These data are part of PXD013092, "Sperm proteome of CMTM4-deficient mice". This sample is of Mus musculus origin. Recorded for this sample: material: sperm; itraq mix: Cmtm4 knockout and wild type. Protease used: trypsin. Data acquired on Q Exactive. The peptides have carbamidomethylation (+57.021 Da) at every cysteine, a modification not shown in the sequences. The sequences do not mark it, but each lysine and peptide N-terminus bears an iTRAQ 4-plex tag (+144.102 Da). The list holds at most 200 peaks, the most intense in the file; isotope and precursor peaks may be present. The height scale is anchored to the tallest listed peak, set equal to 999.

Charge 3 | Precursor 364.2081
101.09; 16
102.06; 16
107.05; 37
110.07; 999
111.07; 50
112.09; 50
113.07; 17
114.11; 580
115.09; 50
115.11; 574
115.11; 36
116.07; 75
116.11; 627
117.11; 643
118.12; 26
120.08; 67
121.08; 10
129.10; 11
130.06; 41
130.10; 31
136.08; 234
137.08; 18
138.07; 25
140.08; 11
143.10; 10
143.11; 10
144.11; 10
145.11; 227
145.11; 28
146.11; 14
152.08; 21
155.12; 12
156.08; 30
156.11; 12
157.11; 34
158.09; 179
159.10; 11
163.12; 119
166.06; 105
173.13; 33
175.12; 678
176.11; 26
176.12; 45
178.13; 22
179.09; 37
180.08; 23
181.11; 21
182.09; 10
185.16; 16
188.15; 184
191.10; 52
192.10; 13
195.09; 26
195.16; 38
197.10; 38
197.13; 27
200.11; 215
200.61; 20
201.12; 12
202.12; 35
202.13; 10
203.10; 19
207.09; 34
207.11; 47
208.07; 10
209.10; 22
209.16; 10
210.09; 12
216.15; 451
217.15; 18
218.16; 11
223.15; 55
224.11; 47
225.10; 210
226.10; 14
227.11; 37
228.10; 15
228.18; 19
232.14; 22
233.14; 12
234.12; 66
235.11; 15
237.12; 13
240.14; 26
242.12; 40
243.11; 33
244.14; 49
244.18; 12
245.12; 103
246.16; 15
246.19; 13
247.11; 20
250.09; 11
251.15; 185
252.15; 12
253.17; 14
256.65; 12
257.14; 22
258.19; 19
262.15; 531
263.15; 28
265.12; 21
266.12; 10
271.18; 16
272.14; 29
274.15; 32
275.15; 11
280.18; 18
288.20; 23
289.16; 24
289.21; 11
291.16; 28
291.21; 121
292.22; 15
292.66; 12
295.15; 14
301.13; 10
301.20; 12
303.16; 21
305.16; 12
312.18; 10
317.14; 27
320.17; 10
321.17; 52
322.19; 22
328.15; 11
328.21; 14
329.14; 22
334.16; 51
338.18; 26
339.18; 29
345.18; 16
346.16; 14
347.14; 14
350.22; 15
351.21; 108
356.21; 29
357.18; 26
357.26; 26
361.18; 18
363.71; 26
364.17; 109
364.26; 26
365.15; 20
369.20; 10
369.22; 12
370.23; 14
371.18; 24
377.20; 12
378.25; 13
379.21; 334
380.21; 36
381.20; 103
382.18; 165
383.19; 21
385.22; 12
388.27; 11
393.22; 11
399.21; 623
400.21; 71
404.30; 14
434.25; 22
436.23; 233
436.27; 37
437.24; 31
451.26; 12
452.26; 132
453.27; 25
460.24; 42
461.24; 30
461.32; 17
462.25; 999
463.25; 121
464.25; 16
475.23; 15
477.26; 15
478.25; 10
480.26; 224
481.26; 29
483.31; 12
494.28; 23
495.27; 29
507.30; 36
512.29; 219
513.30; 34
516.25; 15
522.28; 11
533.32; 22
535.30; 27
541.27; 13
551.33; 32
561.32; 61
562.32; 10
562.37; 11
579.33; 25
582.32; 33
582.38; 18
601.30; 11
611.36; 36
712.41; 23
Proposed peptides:
1. AYTVIHSR, very high, 99%
Modified residues: only the fixed ones
Formula: C46[13C]3H79N14[15N]O13
Calculated monoisotopic mass: 1089.6053 Da
Precursor error: -2.6 ppm
Explained intensity: 76%
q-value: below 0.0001
Protein match: RIKEN cDNA 1700012A03 gene (1700012A03Rik, Q9DAF1)
Protein positions: 8-15
Species: Mus musculus
Order not shown by the fragments: none
Peak labels: 110.07 is H immonium; 111.07 is H immonium 13C; 112.09 is R-17 immonium; 114.11 is reporter; 115.11 is reporter; 115.11 is reporter; 116.11 is reporter; 117.11 is reporter; 118.12 is reporter 13C; 136.08 is Y immonium; 137.08 is Y immonium 13C; 145.11 is tag ion; 146.11 is tag ion 13C; 157.11 is y1-18; 158.09 is y1-17; 159.10 is y1-17 13C; 173.13 is int(TV-28); 175.12 is y1; 176.12 is y1 13C; 188.15 is a1; 191.10 is y3-18^2; 197.10 is int(HS-28); 200.11 is y3^2; 200.61 is y3^2 13C; 201.12 is int(TV); 207.09 is int(HS-18); 216.15 is b1; 217.15 is b1 13C; 223.15 is int(IH-28); 225.10 is int(HS); 226.10 is int(HS) 13C; 237.12 is int(YT-28); 244.14 is y2-18; 245.12 is y2-17; 247.11 is int(YT-18); 251.15 is int(IH); 252.15 is int(IH) 13C; 256.65 is y4^2; 262.15 is y2; 263.15 is y2 13C; 265.12 is int(YT); 320.17 is int(IHS-18); 338.18 is int(IHS); 350.22 is int(VIH); 351.21 is a2; 379.21 is b2; 380.21 is b2 13C; 381.20 is y3-18; 382.18 is y3-17; 383.19 is y3-17 13C; 399.21 is y3; 400.21 is y3 13C; 451.26 is int(TVIH); 452.26 is a3; 453.27 is a3 13C; 462.25 is b3-18; 463.25 is b3-18 13C; 464.25 is b3-18 13C2; 480.26 is b3; 481.26 is b3 13C; 494.28 is y4-18; 495.27 is y4-17; 512.29 is y4; 513.30 is y4 13C; 551.33 is a4; 561.32 is b4-18; 562.32 is b4-18 13C; 579.33 is b4; 611.36 is y5; 712.41 is y6